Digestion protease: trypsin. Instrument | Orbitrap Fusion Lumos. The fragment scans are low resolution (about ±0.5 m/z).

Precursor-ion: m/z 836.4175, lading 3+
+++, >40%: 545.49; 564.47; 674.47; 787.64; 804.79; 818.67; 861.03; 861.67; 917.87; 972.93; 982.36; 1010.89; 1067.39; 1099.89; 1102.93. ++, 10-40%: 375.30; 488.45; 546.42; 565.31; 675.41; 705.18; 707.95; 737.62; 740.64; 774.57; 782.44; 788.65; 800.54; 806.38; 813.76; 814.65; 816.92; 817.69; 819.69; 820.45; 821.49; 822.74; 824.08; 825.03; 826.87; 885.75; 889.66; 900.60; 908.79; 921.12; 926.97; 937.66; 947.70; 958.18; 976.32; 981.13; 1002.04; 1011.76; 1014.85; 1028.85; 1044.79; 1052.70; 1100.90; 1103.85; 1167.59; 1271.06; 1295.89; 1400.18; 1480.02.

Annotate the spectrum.
- 375.30: y3
- 488.45: y4
- 545.49: y5
- 674.47: y6
- 787.64: y7
- 900.60: y8
- 1028.85: y9
- 1099.89: y10
- 972.93: y17²⁺
- 564.47: b5
- 774.57: b7
- 889.66: b8
- 1052.70: b9
- 1295.89: b11
- 705.18: b12²⁺
- 1480.02: b13
- 740.64: b13²⁺
- 804.79: b14²⁺
- 861.03: b15²⁺
- 917.87: b16²⁺
- 982.36: b17²⁺
- 1010.89: b18²⁺
- 1067.39: b19²⁺
- 1102.93: b20²⁺
- 908.79: b16-H2O²⁺
- 565.31: b5 13C
- 675.41: y6 13C
- 788.65: y7 13C
- 1100.90: y10 13C

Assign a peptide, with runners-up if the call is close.
M[Oxidation]SSLEPIDYDQIAQLLEGLAER
Confidence: 99%